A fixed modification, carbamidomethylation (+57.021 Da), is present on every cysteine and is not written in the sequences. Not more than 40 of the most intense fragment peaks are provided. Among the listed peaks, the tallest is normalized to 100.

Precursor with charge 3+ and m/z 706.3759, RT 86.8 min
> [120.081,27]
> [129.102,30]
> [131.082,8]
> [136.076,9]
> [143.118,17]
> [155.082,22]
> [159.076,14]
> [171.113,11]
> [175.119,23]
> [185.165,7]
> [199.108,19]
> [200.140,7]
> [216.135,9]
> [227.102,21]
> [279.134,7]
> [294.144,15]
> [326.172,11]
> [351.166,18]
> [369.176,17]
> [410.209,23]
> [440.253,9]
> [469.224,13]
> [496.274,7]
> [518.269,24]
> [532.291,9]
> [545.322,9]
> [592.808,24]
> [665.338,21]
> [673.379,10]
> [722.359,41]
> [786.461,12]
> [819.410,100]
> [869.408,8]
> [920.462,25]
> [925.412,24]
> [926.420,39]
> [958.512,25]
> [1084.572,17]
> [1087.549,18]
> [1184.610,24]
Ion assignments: {"imm(F)": 120.081, "internal-GT-CO": 131.082, "internal-GL-CO": 143.118, "internal-PG": 155.082, "internal-GT": 159.076, "internal-GL": 171.113, "y1": 175.119, "internal-TP": 199.108, "b2": 200.140, "internal-PE": 227.102, "internal-PEV": 326.172, "y8²⁺": 410.209, "internal-PEVGL": 496.274, "y5": 518.269, "b5": 532.291, "y6": 665.338, "y7": 722.359, "y8": 819.410, "y9": 920.462, "b11": 1084.572}
ID: AKFGQPEVGLGITPGFGGTQR (confidence 0.90)
Modified residues: none | Molecular formula: C95H149N27O28 | Monoisotopic mass: 2116.1065 Da | Error: -0.3 ppm | Explained intensity: 58% | Cleavages seen: 9 of 20 | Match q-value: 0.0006 | Neutral mass: 2116.106 Da | Stretches of unproven order: A1-K2, F3-Q5, P6-G11, G17-Q20

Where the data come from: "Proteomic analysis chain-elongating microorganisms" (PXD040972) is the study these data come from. Conditions of this sample: organism: Clostridium kluyveri-dominated enrichment culture; material: cell pellet; medium: mineral medium. Proteins were proteolysed with trypsin. The peptide ions were fragmented by HCD; the mass spectrometer was Q Exactive.